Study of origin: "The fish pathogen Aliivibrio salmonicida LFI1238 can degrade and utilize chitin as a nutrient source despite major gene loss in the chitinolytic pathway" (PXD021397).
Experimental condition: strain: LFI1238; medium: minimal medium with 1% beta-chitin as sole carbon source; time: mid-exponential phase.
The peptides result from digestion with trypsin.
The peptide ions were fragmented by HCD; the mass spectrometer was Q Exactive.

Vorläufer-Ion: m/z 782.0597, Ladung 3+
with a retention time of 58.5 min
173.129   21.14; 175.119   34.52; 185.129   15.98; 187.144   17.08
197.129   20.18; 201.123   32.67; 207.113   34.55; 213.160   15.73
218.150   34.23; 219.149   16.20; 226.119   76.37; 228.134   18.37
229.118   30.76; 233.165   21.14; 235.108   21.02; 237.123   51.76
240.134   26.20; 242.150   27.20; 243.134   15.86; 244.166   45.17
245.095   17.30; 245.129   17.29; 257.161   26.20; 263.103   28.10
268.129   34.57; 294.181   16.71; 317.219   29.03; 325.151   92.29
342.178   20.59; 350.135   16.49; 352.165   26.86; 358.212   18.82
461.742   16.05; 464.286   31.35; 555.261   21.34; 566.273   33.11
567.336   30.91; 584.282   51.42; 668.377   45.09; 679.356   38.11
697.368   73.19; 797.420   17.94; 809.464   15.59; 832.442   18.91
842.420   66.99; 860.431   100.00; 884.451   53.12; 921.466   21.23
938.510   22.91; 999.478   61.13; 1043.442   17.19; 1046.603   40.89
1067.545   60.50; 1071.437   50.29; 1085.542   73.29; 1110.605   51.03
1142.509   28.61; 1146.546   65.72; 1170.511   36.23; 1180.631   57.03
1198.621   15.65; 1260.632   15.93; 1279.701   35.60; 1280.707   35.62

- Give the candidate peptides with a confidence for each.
  EGFLHIYPQIFDSEGFFVAK, probability 0.99

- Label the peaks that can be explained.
  218.150: y2, 317.219: y3, 464.286: y4, 668.377: y6, 797.420: y7, 884.451: y8, 999.478: y9, 1146.546: y10, 584.282: b5, 697.368: b6, 860.431: b7, 1085.542: b9, 1198.621: b10, 201.123: y2-NH3, 566.273: b5-H2O, 679.356: b6-H2O, 842.420: b7-H2O, 226.119: int PQ, 235.108: int FD-CO, 242.150: int QI, 263.103: int FD, 350.135: int FDS, 352.165: int GFF